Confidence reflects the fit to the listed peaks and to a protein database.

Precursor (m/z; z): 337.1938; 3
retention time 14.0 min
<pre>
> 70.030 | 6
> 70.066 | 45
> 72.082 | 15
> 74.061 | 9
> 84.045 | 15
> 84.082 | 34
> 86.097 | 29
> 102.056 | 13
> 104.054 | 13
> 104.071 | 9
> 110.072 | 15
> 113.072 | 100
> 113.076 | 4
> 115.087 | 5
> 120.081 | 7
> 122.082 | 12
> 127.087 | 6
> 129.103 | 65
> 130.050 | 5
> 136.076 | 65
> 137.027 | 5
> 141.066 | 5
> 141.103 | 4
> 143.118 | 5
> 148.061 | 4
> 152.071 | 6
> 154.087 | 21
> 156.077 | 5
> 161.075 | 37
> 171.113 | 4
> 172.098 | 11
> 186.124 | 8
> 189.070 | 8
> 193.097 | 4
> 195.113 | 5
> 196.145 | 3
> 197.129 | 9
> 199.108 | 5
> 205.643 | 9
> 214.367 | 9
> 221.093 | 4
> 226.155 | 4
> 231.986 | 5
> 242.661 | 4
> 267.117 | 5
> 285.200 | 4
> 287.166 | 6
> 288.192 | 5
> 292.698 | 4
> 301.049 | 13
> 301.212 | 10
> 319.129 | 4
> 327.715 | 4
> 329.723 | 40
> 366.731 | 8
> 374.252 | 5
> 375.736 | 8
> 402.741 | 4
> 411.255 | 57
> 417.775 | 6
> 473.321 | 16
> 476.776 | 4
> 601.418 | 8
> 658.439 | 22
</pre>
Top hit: GMYGKVRKA [99%]
Modifications: none
Chemical formula: C44H76N14O11S
Calculated monoisotopic mass: 1008.5539 Da
Mass error: +5.6 ppm
Matched intensity: 38%
Cleavages seen: 6 of 8
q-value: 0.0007
Protein's organism: Homo sapiens
Measured neutral mass: 1008.560 Da
Residues the ladder does not order: R7-A9
Peak assignments: 374.252 (y3), 473.321 (y4), 601.418 (y5), 301.212 (y5^2+), 658.439 (y6), 329.723 (y6^2+), 411.255 (y7^2+), 476.776 (y8^2+), 189.070 (b2), 292.698 (y5-NH3^2+), 402.741 (y7-NH3^2+), 161.075 (a2), 72.082 (imm V), 84.082 (imm K-NH3), 104.054 (imm M), 136.076 (imm Y)

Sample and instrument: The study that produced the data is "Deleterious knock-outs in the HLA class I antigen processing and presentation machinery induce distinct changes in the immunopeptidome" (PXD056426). organism=Homo sapiens. Experimental condition: strain: HAP1; material: cultured cells; extract: HLA class I immunopeptides (W6/32 immunoprecipitation). These are peptides measured without any protease digest. Instrument: Q Exactive HF, HCD.